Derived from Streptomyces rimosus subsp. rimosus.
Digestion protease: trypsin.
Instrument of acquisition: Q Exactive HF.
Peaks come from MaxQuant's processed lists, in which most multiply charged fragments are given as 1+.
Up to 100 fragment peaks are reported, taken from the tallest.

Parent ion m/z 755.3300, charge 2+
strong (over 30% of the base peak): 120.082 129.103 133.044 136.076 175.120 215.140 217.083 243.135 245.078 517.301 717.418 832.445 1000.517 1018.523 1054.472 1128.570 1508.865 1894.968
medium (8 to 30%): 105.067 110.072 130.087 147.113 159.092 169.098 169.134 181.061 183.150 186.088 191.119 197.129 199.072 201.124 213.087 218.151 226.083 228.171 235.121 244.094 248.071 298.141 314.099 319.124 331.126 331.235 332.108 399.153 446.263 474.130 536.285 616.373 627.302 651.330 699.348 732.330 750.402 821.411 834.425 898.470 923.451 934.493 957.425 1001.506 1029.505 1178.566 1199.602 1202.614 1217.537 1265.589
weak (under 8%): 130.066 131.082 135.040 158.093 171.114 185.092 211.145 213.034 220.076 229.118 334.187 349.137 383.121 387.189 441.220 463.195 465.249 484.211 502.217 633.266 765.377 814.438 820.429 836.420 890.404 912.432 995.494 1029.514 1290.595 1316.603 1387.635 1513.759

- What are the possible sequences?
  1) DESC[Carbamidomethyl]WDTVADLAK: 99%

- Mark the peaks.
  147.113 y1, 218.151 y2, 331.235 y3, 446.263 y4, 517.301 y5, 616.373 y6, 717.418 y7, 832.445 y8, 1018.523 y9, 1178.566 y10, 1265.589 y11, 245.078 b2, 332.108 b3, 129.103 y1-H2O, 130.087 y1-NH3, 201.124 y2-NH3, 814.438 y8-H2O, 1000.517 y9-H2O, 1001.506 y9-NH3, 314.099 b3-H2O, 474.130 b4-H2O, 217.083 a2, 387.189 int. DTVA, 133.044 immonium C(cam), 159.092 immonium W

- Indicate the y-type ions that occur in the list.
  y1, y2, y3, y4, y5, y6, y7, y8, y9, y10 and y11.

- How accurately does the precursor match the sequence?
  m/z (calc) = 755.3299; error = +0.1 ppm.